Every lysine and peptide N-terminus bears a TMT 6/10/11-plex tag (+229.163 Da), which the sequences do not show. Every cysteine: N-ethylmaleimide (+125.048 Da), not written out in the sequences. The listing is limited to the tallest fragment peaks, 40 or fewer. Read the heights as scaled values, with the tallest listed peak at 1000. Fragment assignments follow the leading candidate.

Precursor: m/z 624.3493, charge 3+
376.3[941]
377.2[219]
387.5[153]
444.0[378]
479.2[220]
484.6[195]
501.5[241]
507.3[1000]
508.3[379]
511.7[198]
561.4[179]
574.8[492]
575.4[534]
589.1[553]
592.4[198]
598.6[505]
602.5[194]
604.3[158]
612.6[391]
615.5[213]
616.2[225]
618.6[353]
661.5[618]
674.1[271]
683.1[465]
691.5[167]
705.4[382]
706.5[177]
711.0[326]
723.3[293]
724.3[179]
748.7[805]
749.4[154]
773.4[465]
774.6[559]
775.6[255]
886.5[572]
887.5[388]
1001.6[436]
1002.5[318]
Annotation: 376.3 y(1) +K, 507.3 y(2) +M, 723.3 y(4) +TD, 773.4 b(5), 886.5 b(6) +I, 444.0 b(6)(2+), 1001.6 b(7) +D, 501.5 b(7)(2+), 574.8 b(8)(2+) +F, 683.1 b(10)(2+) +TD, 748.7 b(11)(2+) +M, 604.3 y(3)-H2O, 616.2 b(9)-H2O(2+), 618.6 precursor-H2O(3+), 377.2 y(1) isotope, 508.3 y(2) isotope, 724.3 y(4) isotope, 887.5 b(6) isotope, 1002.5 b(7) isotope
ID: LDTTLIDFTDMK (0.99)
Formula: C78[13C]8H141N15[15N]2O26S; Matched intensity: 56%; Bond coverage: 6 of 11; Source protein: Ankyrin repeat domain-containing protein 13C (Ankrd13c, Q3UX43); Residues: 260-271

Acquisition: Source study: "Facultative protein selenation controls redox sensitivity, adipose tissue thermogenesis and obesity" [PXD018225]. Sample source (organism): Mus musculus. Digested with trypsin. Instrument: LTQ Orbitrap Velos, CID. Low-resolution MS/MS; allow 0.5 m/z on fragment masses.